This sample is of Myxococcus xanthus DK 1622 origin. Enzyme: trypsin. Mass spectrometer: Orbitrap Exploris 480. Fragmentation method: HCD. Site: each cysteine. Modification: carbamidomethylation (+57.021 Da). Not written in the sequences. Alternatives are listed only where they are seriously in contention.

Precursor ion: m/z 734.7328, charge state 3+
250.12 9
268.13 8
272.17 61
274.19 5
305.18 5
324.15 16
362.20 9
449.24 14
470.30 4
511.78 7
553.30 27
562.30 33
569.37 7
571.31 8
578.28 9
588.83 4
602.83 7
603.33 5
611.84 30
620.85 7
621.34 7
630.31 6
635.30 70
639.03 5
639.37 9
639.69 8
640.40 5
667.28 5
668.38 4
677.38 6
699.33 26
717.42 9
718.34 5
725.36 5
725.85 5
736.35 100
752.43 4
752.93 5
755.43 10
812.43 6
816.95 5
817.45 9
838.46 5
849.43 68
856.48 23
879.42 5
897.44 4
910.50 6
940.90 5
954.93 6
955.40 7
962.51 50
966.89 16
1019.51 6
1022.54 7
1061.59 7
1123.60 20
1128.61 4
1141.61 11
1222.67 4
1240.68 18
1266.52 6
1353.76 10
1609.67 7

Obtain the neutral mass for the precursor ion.
The m/z less the proton mass (1.00728), all multiplied by 3, is 2201.177 Da.

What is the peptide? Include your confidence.
IIDKVADTPSTVLITGESGTGK (secure)

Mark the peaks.
- y_3, 305.18
- y_4, 362.20
- y_5, 449.24
- b_4, 470.30
- b_10-H2O(2+), 511.78
- b_11-H2O(2+), 562.30
- b_5, 569.37
- b_11(2+), 571.31
- y_6, 578.28
- b_12-H2O(2+), 611.84
- b_12(2+), 620.85
- b_12(2+) iso1, 621.34
- y_7, 635.30
- b_6, 640.40
- b_13-H2O(2+), 668.38
- b_13(2+), 677.38
- y_8-H2O, 718.34
- y_8, 736.35
- b_7, 755.43
- b_8-H2O, 838.46
- y_9, 849.43
- b_8, 856.48
- y_10, 962.51
- b_10-H2O, 1022.54
- y_11, 1061.59
- b_11-H2O, 1123.60
- b_11, 1141.61
- b_12-H2O, 1222.67
- b_12, 1240.68
- b_13, 1353.76

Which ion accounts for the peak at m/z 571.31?
That's b_11(2+) at m/z 571.31, in other words the first 11 residues (IIDKVADTPST), charge 2+.

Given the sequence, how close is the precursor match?
We calculate m/z 734.7336, so the error is -1.1 ppm.

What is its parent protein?
Sigma-54 dependent DNA-binding response regulator (MXAN_3555, Q1D6H5), residues 150 to 171.